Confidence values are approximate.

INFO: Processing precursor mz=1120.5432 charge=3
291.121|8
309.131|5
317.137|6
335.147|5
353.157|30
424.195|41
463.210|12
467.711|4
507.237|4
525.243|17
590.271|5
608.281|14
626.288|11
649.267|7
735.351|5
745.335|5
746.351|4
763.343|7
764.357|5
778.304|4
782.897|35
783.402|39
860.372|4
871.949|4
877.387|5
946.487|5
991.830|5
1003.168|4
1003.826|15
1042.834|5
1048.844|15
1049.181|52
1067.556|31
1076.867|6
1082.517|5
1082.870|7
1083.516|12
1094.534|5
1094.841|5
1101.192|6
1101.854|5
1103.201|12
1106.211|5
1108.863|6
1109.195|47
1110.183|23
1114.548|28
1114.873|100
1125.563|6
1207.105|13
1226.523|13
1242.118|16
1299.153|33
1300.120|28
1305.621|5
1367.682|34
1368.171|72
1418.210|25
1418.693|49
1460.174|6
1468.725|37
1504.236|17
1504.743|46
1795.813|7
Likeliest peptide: NTHATTHNAYDLEVIDIFKIEREGEC(cam)QR
How sure: 0.90
Also possible: none close
Modifications: carbamidomethylation on C26
Molecular formula: C143H223N43O49S
Calculated monoisotopic mass: 3358.6001 Da
Backbone bonds with an ion: 14 of 27
Observed mass: 3358.608 Da
Residues the ladder does not order: N1-T2, A9-D11, L12-E13, V14-D16, I17-E21, G24-E25, C26-R28
What each peak is: {"y3": 463.210, "y5": 649.267, "y6": 778.304, "y7^2+": 467.711, "y12^2+": 782.897, "y15^2+": 946.487, "y17^2+": 1067.556, "y20^2+": 1242.118, "y21^2+": 1299.153, "y22^2+": 1367.682, "y23^2+": 1418.210, "y24^2+": 1468.725, "y25^2+": 1504.236, "y26^3+": 1048.844, "b3": 353.157, "b4": 424.195, "b5": 525.243, "b6": 626.288, "b7": 763.343, "b8": 877.387, "b11": 1226.523, "b16": 1795.813, "y24-NH3^2+": 1460.174, "b3-H2O": 335.147, "b5-H2O": 507.237, "b6-H2O": 608.281, "b7-H2O": 745.335, "b8-NH3": 860.372, "b19-H2O^2+": 1083.516, "a7": 735.351, "parent-H2O^3+": 1114.548, "parent-NH3^3+": 1114.873, "y12^2+ M+1": 783.402, "y26^3+ M+1": 1049.181, "y25^2+ M+1": 1504.743}

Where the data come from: Organism of origin: Homo sapiens. Sample conditions: treatment: SP1 motif DNA; method: label-free; reduction/alkylation: DTT and iodoacetamide. Enzyme used for proteolysis: trypsin. Fragmentation was done with HCD.